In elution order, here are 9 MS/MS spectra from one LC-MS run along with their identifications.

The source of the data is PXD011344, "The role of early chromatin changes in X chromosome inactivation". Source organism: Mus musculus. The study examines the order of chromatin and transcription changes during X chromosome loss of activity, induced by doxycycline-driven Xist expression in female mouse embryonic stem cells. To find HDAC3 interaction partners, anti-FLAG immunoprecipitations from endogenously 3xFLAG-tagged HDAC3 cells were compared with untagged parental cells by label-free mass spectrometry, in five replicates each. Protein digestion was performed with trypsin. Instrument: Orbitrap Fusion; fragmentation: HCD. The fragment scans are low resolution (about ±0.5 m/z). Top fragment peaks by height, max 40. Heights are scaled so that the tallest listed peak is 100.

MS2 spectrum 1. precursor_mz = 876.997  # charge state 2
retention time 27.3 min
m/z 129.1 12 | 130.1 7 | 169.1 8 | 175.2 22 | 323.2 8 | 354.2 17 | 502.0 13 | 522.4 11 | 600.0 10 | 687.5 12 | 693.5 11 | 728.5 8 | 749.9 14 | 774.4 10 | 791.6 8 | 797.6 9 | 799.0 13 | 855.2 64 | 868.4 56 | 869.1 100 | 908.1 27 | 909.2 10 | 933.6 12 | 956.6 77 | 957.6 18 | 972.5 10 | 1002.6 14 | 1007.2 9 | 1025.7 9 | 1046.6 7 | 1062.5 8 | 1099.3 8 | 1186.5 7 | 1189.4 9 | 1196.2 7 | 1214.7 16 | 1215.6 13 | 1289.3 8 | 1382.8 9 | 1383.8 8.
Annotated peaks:
175.2,y1
799.0,y17²⁺
1046.6,b11
1214.7,b13
1382.8,b15
354.2,y3-NH3
972.5,b10-NH3
129.1,a1
522.4,b5-H2O or y5-NH3
868.4,parent-H2O²⁺
1215.6,b13+i
1383.8,b15+i
Peptide: RGQPTPALAPGPAPAPVR [strong]

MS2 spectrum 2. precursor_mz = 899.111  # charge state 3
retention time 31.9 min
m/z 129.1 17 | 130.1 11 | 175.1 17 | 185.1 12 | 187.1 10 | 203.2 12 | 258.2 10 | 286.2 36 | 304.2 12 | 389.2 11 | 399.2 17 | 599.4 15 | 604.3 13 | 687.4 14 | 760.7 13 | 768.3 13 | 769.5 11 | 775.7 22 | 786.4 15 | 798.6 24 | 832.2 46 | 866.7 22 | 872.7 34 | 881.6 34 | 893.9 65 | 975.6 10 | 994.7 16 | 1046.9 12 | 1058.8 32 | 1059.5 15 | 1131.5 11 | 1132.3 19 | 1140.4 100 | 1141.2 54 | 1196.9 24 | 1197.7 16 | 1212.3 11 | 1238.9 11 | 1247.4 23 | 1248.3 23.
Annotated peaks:
389.2,y3
604.3,y5
975.6,y8
1058.8,y17²⁺
1140.4,y18²⁺
760.7,y18³⁺
1196.9,y19²⁺
1247.4,y20²⁺
832.2,y20³⁺
203.2,b2
304.2,b3
1046.9,b17²⁺
129.1,y1-H2O
258.2,y2-NH3
185.1,b2-H2O
286.2,b3-H2O
399.2,b4-H2O
175.1,a2
Peptide: TTTIYEEDKRNLQQELESQNQK [strong]

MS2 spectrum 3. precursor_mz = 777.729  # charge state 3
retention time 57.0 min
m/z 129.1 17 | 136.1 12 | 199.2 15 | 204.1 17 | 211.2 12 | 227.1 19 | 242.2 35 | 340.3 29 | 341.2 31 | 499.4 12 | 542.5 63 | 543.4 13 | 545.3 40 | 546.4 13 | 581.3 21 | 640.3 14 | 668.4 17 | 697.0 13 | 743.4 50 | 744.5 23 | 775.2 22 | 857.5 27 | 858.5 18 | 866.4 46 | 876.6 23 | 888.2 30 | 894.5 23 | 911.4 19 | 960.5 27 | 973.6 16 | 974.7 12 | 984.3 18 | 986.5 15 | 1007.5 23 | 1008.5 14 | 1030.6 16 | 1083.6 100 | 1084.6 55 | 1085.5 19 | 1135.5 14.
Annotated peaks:
545.3,y5
743.4,y7
857.5,y8
986.5,y9
1083.6,y10
542.5,y10²⁺
242.2,b2
581.3,b5
1135.5,b11
129.1,y1-H2O
960.5,b9-NH3
546.4,y5+i
744.5,y7+i
858.5,y8+i
1084.6,y10+i
Peptide: IQPLEPDSPTGLPENPTPATEK [strong]

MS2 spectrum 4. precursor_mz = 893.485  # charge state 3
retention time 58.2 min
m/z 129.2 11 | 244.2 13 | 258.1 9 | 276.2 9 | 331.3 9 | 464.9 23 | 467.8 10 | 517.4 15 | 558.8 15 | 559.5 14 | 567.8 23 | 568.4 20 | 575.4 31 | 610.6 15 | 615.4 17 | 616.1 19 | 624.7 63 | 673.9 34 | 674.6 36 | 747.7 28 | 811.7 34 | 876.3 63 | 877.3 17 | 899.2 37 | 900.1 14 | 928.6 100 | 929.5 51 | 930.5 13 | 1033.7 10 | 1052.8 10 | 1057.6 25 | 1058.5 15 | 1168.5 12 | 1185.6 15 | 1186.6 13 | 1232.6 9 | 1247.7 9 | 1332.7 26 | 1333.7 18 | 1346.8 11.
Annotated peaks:
244.2,y2
331.3,y3
575.4,y5
928.6,y9
464.9,y9²⁺
1057.6,y10
1185.6,y11
1332.7,y12
467.8,b8²⁺
1033.7,b9
567.8,b10²⁺
1247.7,b11
624.7,b11²⁺
1346.8,b12
673.9,b12²⁺
747.7,b13²⁺
811.7,b14²⁺
876.3,b15²⁺
1052.8,b19²⁺
129.2,y1-H2O
1168.5,y11-NH3
517.4,b4-H2O or b9²⁺
1058.5,y10+i
1186.6,y11+i
1333.7,y12+i
Peptide: KRHIGNDIVTIVFQEPGAQPFSPK [very strong]

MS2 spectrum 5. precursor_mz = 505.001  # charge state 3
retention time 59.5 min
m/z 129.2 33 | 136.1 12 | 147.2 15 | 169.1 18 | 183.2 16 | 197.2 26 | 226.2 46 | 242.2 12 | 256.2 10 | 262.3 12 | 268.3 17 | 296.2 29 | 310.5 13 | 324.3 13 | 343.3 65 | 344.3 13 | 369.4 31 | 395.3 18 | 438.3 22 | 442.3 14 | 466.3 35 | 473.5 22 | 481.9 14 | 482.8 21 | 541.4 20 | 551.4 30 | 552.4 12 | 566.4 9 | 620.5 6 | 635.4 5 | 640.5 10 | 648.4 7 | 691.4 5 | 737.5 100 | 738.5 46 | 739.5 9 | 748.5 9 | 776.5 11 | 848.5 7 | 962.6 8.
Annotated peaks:
147.2,y1
343.3,y3
442.3,y4
541.4,y5
640.5,y6
737.5,y7
369.4,y7²⁺
962.6,y9
481.9,y9²⁺
242.2,b2
438.3,b4
551.4,b5
648.4,b6
776.5,b7
129.2,y1-H2O
848.5,y8-NH3
691.4,y13-H2O²⁺
324.3,b3-NH3
620.5,a6
552.4,b5+i
738.5,y7+i
Peptide: IKVPIPQPVVVPVK [very strong]

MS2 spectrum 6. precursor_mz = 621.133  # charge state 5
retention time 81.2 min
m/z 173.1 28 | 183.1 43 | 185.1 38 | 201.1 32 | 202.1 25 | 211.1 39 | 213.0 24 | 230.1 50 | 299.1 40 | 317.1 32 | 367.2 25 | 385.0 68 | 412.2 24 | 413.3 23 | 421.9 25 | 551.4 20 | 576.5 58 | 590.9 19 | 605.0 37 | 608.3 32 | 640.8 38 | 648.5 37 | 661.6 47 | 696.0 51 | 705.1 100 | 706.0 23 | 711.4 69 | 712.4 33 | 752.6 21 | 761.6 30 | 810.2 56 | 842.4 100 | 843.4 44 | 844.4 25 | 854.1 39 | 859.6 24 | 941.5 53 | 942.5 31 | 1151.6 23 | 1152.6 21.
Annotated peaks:
551.4,y5
608.3,y6
711.4,y7
842.4,y8
421.9,y8²⁺
941.5,y9
1151.6,y11
576.5,y11²⁺
854.1,y24³⁺
230.1,b2
213.0,b2-NH3
412.2,b4-H2O
317.1,b3 or y3
712.4,y7+i
843.4,y8+i
942.5,y9+i
1152.6,y11+i
Peptide: DNSILPPLDKEKGETLLSPLVMCGPHGLK [strong]

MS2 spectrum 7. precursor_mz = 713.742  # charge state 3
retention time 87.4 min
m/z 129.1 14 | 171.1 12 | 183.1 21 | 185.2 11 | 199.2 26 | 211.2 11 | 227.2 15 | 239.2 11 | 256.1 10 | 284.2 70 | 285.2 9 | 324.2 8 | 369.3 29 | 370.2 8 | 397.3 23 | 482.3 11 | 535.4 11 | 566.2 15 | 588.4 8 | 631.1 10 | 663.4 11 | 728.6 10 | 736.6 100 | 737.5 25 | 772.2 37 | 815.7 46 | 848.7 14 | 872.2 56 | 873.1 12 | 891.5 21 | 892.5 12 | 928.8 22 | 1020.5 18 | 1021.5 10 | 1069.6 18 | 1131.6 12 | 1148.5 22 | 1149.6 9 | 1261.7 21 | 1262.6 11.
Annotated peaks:
588.4,y5
891.5,y8
1020.5,y9
1148.5,y10
1261.7,y11
736.6,y13²⁺
772.2,y14²⁺
815.7,y15²⁺
872.2,y16²⁺
928.8,y17²⁺
171.1,b2
284.2,b3
397.3,b4
199.2,b4²⁺
129.1,y1-H2O
1131.6,y10-NH3
369.3,a4
892.5,y8+i
1021.5,y9+i
1149.6,y10+i
1262.6,y11+i
Peptide: LGLIISAPILQEGMDEAKLK [very strong]

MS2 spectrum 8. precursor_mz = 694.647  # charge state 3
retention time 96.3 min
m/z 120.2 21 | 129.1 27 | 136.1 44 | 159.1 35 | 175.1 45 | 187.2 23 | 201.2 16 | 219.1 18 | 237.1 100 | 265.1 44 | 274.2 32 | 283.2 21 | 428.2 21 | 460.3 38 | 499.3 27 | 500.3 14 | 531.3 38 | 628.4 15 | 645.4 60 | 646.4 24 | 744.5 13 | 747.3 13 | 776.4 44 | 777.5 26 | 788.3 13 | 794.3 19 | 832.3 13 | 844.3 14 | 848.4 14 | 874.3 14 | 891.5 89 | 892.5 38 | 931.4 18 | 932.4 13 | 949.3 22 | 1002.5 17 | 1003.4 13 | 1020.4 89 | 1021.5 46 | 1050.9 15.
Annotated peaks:
175.1,y1
274.2,y2
460.3,y3
531.3,y4
645.4,y5
776.4,y6
891.5,y7
1020.4,y8
265.1,b2
428.2,b3
848.4,b7
949.3,b8
628.4,y5-NH3
1002.5,y8-H2O
931.4,b8-H2O
237.1,a2
120.2,imm(F)
136.1,imm(Y)
159.1,imm(W)
646.4,y5+i
777.5,y6+i
892.5,y7+i
932.4,b8-H2O+i
1003.4,y8-H2O+i
1021.5,y8+i
Peptide: TYYFSADTLEDMNAWVR [very strong]

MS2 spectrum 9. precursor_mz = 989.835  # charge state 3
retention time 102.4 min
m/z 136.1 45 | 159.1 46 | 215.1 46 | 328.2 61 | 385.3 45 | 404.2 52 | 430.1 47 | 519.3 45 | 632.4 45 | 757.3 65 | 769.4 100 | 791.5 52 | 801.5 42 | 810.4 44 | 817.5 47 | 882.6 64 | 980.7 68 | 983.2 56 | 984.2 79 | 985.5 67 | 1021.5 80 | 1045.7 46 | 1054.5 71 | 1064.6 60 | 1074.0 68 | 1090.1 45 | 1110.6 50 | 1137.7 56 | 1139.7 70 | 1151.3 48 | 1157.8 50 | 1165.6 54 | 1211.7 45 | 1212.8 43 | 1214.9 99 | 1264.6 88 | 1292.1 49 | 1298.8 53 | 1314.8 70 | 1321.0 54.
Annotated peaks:
404.2,y3
519.3,y4
632.4,y5
769.4,y6
385.3,y6²⁺
882.6,y7
1110.6,y9
1314.8,y11
1214.9,y21²⁺
810.4,y21³⁺
1264.6,y22²⁺
1321.0,y23²⁺
215.1,b2
328.2,b3
1064.6,b10
1211.7,y10 or b11
984.2,parent-H2O³⁺
Peptide: TLLIVSHDQGFLDDVCTDIIHLDTQR [very strong]